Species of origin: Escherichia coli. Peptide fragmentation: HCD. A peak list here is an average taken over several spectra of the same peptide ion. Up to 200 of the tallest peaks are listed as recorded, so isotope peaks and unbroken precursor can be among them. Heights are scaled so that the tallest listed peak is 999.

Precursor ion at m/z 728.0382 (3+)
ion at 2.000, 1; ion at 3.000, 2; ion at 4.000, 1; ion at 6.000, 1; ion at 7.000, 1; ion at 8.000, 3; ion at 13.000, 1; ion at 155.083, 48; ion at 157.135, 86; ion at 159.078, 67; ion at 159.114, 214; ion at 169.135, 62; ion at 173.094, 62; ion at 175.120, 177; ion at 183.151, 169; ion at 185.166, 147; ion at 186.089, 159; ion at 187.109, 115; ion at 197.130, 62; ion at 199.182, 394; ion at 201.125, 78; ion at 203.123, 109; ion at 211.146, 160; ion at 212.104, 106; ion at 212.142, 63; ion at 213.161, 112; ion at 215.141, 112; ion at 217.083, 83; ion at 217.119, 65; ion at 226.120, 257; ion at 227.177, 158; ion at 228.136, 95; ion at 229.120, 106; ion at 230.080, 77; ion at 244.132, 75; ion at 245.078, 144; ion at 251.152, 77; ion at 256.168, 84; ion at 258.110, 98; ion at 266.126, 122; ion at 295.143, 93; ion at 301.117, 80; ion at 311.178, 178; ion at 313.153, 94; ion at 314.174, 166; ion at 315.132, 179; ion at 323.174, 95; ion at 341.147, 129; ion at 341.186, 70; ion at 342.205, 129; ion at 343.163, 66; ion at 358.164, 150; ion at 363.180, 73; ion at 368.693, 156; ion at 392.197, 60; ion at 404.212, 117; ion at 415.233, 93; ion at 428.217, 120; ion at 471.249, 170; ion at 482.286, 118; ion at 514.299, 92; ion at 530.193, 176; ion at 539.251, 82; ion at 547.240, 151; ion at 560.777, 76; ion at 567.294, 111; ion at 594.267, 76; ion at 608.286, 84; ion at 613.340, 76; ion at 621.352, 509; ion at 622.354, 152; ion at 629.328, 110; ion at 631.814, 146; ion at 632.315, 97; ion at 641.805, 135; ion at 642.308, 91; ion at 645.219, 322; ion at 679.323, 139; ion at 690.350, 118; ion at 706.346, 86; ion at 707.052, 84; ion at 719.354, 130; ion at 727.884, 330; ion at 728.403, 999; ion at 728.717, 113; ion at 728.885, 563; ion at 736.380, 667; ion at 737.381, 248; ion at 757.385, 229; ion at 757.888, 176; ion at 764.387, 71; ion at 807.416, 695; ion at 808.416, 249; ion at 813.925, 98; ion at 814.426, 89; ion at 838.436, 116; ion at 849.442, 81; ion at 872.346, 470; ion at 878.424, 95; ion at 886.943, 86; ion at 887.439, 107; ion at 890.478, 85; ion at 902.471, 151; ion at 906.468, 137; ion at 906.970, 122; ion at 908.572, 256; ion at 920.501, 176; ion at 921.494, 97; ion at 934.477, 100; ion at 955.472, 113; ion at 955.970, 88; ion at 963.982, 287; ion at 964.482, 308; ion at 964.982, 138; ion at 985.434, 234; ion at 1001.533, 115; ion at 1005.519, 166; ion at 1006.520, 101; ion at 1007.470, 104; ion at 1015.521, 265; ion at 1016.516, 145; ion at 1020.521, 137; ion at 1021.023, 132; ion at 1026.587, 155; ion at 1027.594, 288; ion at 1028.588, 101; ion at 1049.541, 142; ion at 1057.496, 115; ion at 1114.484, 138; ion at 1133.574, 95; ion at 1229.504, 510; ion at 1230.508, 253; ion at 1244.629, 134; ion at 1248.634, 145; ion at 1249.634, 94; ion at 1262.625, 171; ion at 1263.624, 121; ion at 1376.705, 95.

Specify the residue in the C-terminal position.
Lysine [K].

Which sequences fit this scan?
AAIDNAIHQAQELAN(deam)GFNRK (confident, 99%)

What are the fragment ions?
621.352	y5
311.178	y5++
736.380	y6
368.693	y6++
807.416	y7
404.212	y7++
920.501	y8
1049.541	y9
1248.634	y11
1376.705	y12
757.385	y13++
813.925	y14++
849.442	y15++
906.468	y16++
963.982	y17++
1020.521	y18++
256.168	b3
934.477	b9
1005.519	b10
1133.574	b11
567.294	b11++
1262.625	b12
631.814	b12++
719.354	y6-NH3
955.472	y17-NH3++
539.251	b6-NH3
301.117	int. DNA
314.174	int. ELA
343.163	int. IDN
622.354	y5 13C
632.315	b12++ 13C
737.381	y6 13C
757.888	y13++ 13C
808.416	y7 13C
814.426	y14++ 13C
906.970	y16++ 13C
921.494	y8 13C
955.970	y17-NH3++ 13C
964.482	y17++ 13C
964.982	y17++ 13C2
1006.520	b10 13C
1021.023	y18++ 13C
1249.634	y11 13C
1263.624	b12 13C